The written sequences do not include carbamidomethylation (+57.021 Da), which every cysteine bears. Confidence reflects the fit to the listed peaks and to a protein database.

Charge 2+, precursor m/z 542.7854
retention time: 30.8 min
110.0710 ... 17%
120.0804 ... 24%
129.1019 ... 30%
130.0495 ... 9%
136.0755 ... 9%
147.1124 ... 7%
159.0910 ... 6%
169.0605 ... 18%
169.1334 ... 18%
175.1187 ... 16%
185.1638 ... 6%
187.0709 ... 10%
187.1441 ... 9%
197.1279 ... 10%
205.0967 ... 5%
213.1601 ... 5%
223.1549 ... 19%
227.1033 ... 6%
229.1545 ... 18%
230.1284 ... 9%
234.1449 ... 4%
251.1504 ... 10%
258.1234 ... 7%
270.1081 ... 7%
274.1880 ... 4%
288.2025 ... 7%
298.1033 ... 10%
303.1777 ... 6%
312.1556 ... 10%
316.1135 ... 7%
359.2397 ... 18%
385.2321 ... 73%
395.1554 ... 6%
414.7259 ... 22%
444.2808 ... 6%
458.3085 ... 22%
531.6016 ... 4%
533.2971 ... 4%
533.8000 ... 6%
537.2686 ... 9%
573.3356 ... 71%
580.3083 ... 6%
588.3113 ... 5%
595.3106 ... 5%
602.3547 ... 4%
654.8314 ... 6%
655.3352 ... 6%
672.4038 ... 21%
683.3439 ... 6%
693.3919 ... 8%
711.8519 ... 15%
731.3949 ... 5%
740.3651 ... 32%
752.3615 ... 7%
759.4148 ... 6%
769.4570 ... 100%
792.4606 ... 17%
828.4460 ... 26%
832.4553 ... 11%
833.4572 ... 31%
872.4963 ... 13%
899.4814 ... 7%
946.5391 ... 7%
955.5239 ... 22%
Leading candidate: EGEPVDVAIR
Assignment confidence: near certain
Molecular formula: C46H77N13O17; Intensity explained: 48%; Bond coverage: 9 of 9
Labelled peaks: 169.0605 = b2-H2O | 169.1334 = int(PV-CO) | 175.1187 = y1 | 187.0709 = b2 | 197.1279 = int(PV) | 227.1033 = int(EP) | 288.2025 = y2 | 298.1033 = b3-H2O | 312.1556 = int(PVD) | 316.1135 = b3 | 359.2397 = y3 | 385.2321 = y7++ | 395.1554 = b4-H2O | 458.3085 = y4 | 573.3356 = y5 | 672.4038 = y6 | 769.4570 = y7 | 955.5239 = y9

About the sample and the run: Digestion was done with trypsin. Mass spectrometer: LTQ Orbitrap. Fragmentation method: HCD.